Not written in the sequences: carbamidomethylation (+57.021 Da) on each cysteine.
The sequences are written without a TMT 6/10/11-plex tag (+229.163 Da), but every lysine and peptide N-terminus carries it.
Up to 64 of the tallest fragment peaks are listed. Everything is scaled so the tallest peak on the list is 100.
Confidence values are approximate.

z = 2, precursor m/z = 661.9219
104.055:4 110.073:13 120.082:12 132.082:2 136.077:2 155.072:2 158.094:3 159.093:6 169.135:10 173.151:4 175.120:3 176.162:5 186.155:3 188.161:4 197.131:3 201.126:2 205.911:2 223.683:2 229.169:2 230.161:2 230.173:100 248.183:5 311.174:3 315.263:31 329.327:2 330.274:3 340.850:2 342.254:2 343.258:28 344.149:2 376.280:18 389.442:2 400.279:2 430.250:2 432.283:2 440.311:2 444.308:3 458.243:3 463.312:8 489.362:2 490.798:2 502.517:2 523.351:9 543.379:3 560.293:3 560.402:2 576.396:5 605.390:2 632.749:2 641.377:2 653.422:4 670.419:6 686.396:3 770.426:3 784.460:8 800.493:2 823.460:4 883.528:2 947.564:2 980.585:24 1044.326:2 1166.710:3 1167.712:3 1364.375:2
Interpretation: LPVNFFK, 0.99
Formula: C60[13C]8H105N11[15N]2O13
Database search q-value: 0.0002
Interpreted peaks: y1 376.280, y2 523.351, y3 670.419, y4 784.460, y5 883.528, y6 980.585, y6++ 490.798, b1 343.258, b2 440.311, b4 653.422, b5 800.493, b6 947.564, a1 315.263, PVN internal 311.174, PVNF internal 458.243, imm(F) 120.082, tag ion 230.173

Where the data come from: Skin proteins extracted, FASP trypsin digestion, TMT 10-plex labelling, basic pH reversed-phase stage-tip fractionation into 12 fractions, LC-MS/MS on Q Exactive. Conditions of this sample: organism: Mus musculus; material: skin; treatment: vehicle (propylene glycol, ethanol, water); time: 1 week; fraction: 4. Protease for the digest: trypsin. Acquisition: HCD on Q Exactive.